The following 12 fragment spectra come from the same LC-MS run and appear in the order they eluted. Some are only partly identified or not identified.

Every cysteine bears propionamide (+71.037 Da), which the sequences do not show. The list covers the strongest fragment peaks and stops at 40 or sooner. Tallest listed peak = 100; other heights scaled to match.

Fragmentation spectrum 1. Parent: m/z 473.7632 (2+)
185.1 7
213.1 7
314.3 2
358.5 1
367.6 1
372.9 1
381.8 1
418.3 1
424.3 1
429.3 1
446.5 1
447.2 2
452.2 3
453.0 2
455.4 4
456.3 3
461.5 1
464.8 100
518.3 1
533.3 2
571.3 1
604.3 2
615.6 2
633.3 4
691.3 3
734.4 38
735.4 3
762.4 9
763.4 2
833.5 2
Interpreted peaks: a2 at 185.1, b2 at 213.1, y5 at 447.2, prec-H2O++ at 464.8, b6 at 571.3, y7 at 633.3, y8 at 734.4, y8 iso1 at 735.4
Peptide call: VLTDAATAGK
Posterior probability: 99%
Also possible: none

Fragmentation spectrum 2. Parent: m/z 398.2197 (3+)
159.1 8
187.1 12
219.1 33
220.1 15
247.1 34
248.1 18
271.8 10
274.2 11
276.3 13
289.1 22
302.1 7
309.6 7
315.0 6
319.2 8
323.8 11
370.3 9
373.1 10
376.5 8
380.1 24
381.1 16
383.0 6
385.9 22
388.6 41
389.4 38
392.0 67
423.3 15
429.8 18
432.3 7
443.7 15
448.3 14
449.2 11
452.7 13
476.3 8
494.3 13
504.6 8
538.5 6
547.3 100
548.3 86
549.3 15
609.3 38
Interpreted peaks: y5++ or b5++ at 274.2, y2 at 276.3, y6++ or b6++ at 323.8, y4 at 432.3, b4 at 448.3, y10-H2O++ at 538.5
Peptide call: VNHPVVDGVTR
Posterior probability: 95%
Also possible: none

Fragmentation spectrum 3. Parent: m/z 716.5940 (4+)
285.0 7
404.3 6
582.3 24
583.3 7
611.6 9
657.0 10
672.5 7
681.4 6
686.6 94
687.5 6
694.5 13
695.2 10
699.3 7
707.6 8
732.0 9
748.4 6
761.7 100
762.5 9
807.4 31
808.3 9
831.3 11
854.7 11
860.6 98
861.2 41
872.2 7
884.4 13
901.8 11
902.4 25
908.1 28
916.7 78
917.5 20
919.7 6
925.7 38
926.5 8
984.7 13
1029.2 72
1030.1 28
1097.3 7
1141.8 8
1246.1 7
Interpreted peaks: b4 at 285.0, b9++ at 404.3, b7 at 582.3, b7 iso1 at 583.3, y17+++ at 611.6, y19+++ at 686.6, y21+++ at 761.7, b9 at 807.4, b9 iso1 at 808.3, y24+++ at 860.6, y25+++ at 884.4, b26+++ or y26-H2O+++ at 901.8, y26+++ or y17-NH3++ at 908.1, y17++ at 916.7, b27+++ at 925.7, y19++ at 1029.2, y21++ at 1141.8
Peptide call: AAAAPAEPQPQPQEDAKEKTPETTSEAA
Posterior probability: 90%
Also possible: none

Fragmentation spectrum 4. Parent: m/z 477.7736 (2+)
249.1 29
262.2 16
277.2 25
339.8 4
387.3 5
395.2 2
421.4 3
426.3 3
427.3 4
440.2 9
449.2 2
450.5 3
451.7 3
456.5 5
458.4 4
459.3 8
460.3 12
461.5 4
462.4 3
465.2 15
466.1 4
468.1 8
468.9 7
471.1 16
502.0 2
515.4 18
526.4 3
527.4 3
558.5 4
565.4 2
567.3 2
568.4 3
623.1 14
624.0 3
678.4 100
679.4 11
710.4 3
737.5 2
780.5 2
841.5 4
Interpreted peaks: a2 at 249.1, b2 at 277.2, y6++ at 339.8, y3 at 387.3, y7++ at 421.4, b3 at 440.2, y4 at 458.4, y5 at 515.4, b5 at 568.4, y6 at 678.4, y6 iso1 at 679.4, b7 at 780.5, y7 at 841.5
Peptide call: LYYGALVR
Posterior probability: 99%
Also possible: none

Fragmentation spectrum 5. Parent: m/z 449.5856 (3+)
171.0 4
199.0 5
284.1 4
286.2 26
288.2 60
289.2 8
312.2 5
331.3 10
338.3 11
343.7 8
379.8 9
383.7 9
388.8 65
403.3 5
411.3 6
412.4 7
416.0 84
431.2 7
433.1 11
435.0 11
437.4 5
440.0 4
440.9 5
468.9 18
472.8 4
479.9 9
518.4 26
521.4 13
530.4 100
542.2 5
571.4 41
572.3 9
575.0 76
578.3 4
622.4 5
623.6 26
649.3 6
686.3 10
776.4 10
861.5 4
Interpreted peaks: a2 at 171.0, b2 at 199.0, a3 at 284.1, y5++ at 286.2, y2 at 288.2, b3 at 312.2, b6++ at 331.3, y6++ at 343.7, b7-H2O++ at 379.8, y10+++ at 383.7, b7++ at 388.8, y3 at 403.3, b4 at 411.3, y7++ at 412.4, y11+++ at 416.0, b8++ at 437.4, y8++ at 468.9, b9++ at 472.8, y9++ at 518.4, b10-H2O++ at 521.4, b10++ at 530.4, y5 at 571.4, y5 iso1 at 572.3, y10++ at 575.0, y11++ at 623.6, y6 at 686.3, b7 at 776.4
Peptide call: TPLVLHDPADLR
Posterior probability: 99%
Also possible: none

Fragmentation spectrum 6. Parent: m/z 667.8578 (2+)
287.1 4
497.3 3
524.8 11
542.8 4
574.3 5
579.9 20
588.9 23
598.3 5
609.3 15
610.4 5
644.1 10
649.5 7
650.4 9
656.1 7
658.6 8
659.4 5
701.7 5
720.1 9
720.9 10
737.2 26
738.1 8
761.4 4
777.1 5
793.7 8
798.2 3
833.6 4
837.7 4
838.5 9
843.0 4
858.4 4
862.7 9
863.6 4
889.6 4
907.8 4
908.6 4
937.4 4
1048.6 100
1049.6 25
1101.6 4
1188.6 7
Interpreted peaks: b3 at 287.1, b5 at 497.3, y8++ at 524.8, y4 at 574.3, y9-H2O++ at 579.9, y9++ at 588.9, b6 at 598.3, prec-H2O++ at 658.6, b7 at 761.4, y6 at 838.5, y8 at 1048.6, y8 iso1 at 1049.6, b10 at 1188.6
Peptide call: SAQPLTYQWIK
Posterior probability: 99%
Also possible: none

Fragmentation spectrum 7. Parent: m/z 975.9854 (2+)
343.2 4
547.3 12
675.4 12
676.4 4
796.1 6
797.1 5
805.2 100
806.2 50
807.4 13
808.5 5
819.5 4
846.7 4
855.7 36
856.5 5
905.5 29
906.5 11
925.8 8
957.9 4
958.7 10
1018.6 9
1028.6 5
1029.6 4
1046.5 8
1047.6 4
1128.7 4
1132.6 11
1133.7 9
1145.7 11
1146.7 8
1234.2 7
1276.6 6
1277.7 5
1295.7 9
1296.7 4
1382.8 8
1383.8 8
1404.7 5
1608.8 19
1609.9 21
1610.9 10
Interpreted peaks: b4 at 343.2, y5 at 547.3, y6 at 675.4, y6 iso1 at 676.4, y14-H2O++ at 796.1, y14++ at 805.2, b8 at 819.5, y15++ at 855.7, y8 at 905.5, y8 iso1 at 906.5, y9 at 1018.6, b10-H2O at 1028.6, b10 at 1046.5, b10 iso1 at 1047.6, b11-NH3 at 1128.7, y10 at 1132.6, y10 iso1 at 1133.7, b11 at 1145.7, b11 iso1 at 1146.7, b12 at 1276.6, y11 at 1295.7, y11 iso1 at 1296.7, y12 at 1382.8, y12 iso1 at 1383.8, b13 at 1404.7, y14 at 1608.8, y14 iso1 at 1609.9
Peptide call: AGITPESYNIVMQGDVTR
Posterior probability: 99%
Also possible: none

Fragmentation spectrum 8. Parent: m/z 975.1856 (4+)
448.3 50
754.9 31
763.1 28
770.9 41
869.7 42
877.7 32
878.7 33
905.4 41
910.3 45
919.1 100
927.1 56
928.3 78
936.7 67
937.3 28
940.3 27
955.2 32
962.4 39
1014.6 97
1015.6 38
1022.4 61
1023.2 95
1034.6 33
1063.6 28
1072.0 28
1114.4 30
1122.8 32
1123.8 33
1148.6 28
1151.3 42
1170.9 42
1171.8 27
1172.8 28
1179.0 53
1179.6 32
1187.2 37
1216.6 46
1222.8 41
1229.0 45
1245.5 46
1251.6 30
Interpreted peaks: y4 at 448.3, b13-H2O++ at 763.1, y8 at 905.4, y18++ at 1014.6, b18++ at 1022.4, y9 at 1034.6, y10 at 1148.6, y21++ at 1179.0, b21++ at 1179.6, y32+++ at 1229.0, b22++ at 1245.5
Peptide call: DVSENTEYDKM[Oxidation]TIQTVTADSIMM[Oxidation]NNEDNDITLSK
Posterior probability: 45%
Also possible: DVSENTEYDKM[Oxidation]TIQTVTADSIM[Oxidation]MNNEDNDITLSK, probability 35%; DVSENTEYDKMTIQTVTADSIM[Oxidation]M[Oxidation]NNEDNDITLSK, probability 10%
Localization is not certain.

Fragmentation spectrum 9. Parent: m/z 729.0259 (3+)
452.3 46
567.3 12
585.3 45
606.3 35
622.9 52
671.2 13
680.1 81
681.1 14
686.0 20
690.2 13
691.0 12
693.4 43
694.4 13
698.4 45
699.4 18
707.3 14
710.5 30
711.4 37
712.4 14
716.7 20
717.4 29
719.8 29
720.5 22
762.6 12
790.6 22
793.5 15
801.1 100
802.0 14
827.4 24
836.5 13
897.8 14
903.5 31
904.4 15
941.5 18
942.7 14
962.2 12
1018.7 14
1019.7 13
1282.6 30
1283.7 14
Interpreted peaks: y9++ at 452.3, b6-H2O at 567.3, b6 at 585.3, y6 at 606.3, y12++ at 622.9, y13++ at 680.1, b13++ at 690.2, y7 at 693.4, y7 iso1 at 694.4, b7 at 698.4, b7 iso1 at 699.4, b15++ at 790.6, y15++ at 801.1, b8 at 827.4, y9 at 903.5, y9 iso1 at 904.4, b9 at 941.5, y10 at 1018.7, b12 at 1282.6, b12 iso1 at 1283.7
Peptide call: GEGDLILENPEDPLSGGMTIK
Posterior probability: 90%
Also possible: none

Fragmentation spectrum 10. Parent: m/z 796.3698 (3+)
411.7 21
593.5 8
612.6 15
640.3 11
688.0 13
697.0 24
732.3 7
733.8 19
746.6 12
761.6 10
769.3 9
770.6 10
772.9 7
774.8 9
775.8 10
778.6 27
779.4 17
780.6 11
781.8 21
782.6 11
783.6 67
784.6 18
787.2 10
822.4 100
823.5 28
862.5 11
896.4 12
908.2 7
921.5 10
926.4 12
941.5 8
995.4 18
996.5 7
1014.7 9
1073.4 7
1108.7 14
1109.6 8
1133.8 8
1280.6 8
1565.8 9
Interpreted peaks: y7++ at 411.7, b11++ at 612.6, y11++ at 640.3, y12-H2O++ at 688.0, y12++ at 697.0, b7-NH3 at 732.3, b13++ at 733.8, y13++ at 746.6, b14++ at 783.6, y7 at 822.4, y7 iso1 at 823.5, b8 at 896.4, y8 at 921.5, b9 at 995.4, b9 iso1 at 996.5, b10 at 1108.7, b10 iso1 at 1109.6, b12 at 1280.6, b14 at 1565.8
Peptide call: FAETDNAFVIDGWVPSDQYGR
Posterior probability: 90%
Also possible: none

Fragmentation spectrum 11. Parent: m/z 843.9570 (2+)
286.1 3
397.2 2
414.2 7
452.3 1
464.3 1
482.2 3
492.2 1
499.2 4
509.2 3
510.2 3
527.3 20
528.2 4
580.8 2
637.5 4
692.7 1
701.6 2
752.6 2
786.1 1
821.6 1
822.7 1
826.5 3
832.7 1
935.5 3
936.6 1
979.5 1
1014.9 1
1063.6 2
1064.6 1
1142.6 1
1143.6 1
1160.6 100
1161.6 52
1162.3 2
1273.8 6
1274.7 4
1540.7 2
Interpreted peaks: b3 at 286.1, b4-NH3 at 397.2, b4 at 414.2, a5 at 499.2, b5-H2O at 509.2, b5-NH3 at 510.2, b5 at 527.3, b5 iso1 at 528.2, y11++ at 580.8, y12++ at 637.5, y13++ at 701.6, b8 at 752.6, y8 at 935.5, y8 iso1 at 936.6, b10 at 979.5, y10 at 1063.6, y10 iso1 at 1064.6, y11-H2O at 1142.6, y11-NH3 at 1143.6, y11 at 1160.6, y11 iso1 at 1161.6, y12 at 1273.8, y12 iso1 at 1274.7
Peptide call: DGLQIPGANLDSFVIK
Posterior probability: 99%
Also possible: none

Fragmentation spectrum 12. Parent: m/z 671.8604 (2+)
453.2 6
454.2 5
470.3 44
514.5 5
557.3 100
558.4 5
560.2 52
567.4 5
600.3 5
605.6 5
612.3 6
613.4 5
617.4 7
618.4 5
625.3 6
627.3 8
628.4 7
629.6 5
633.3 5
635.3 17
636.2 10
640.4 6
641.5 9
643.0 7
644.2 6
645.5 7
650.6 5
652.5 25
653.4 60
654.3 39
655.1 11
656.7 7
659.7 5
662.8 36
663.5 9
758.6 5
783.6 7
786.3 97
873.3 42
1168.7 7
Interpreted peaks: y4-NH3 at 453.2, y4 at 470.3, y5 at 557.3, y5 iso1 at 558.4, b4 at 560.2, y6-H2O at 652.5, prec-H2O++ at 662.8, y7 at 783.6, b6 at 786.3, b7 at 873.3, b10 at 1168.7
Peptide call: [Gln->pyro-Glu]-QWFDLLSPVVR
Posterior probability: 90%
Also possible: none

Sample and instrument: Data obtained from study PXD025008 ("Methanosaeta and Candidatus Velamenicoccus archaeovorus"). Recorded for this sample: run type: fraction series; organism: Methanosaeta and Candidatus Velamenicoccus archaeovorus (enrichment culture); material: cells; medium: methanogenic medium with limonene as carbon source; fraction: gel slice 02. The enzyme used for digestion was trypsin. Acquisition: CID on LTQ Orbitrap Velos. Low-resolution MS/MS; allow 0.5 m/z on fragment masses.